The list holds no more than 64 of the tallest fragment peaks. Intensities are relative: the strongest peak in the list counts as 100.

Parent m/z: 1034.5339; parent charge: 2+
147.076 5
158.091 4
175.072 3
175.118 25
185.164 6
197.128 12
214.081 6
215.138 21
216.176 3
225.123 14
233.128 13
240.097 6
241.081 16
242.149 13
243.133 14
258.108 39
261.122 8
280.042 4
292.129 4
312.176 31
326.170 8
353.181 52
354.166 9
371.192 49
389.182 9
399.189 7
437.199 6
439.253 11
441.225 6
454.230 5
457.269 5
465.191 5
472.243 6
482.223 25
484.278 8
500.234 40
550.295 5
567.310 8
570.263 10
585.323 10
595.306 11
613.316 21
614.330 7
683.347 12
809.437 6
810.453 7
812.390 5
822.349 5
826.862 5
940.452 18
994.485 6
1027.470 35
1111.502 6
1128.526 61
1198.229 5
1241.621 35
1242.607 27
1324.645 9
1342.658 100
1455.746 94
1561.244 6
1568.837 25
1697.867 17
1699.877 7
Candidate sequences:
#1 ELQEIITLTSQELEEHR (0.99)
Mods: none
Molecular formula: C88H146N24O33
Calculated monoisotopic mass: 2067.0484 Da
Intensity explained: 79%
Bonds covered: 15 of 16
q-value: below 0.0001
Assignments: y(1)-NH3 = 158.091 | y(1) = 175.118 | a(2) = 215.138 | b(2)-H2O = 225.123 | int QE-H2O = 240.097 | int LQ = 242.149 | b(2) = 243.133 | int QE = 258.108 | y(2) = 312.176 | b(3)-H2O = 353.181 | b(3)-NH3 = 354.166 | b(3) = 371.192 | y(3) = 441.225 | a(4) = 472.243 | b(4)-H2O = 482.223 | int LQEI = 484.278 | b(4) = 500.234 | y(4) = 570.263 | a(5) = 585.323 | b(5)-H2O = 595.306 | b(5) = 613.316 | y(5) = 683.347 | b(7)-H2O = 809.437 | y(6) = 812.390 | y(7) = 940.452 | y(8) = 1027.470 | y(9)-NH3 = 1111.502 | y(9) = 1128.526 | y(10) = 1241.621 | y(11)-H2O = 1324.645 | y(11) = 1342.658 | y(12) = 1455.746 | y(13) = 1568.837 | y(14) = 1697.867

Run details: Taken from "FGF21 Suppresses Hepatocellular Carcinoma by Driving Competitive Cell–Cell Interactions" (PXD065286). Sample from Canis lupus familiaris. Sample conditions: strain: MDCK; material: cells; genotype: FLAG-tagged ASK1 stable expression with tetracycline-inducible Scrib shRNA; extract: biotin switch, anti-FLAG immunoprecipitation of ASK1, trypsin digest. Digestion enzyme: trypsin. What were the spectra measured on? Q Exactive.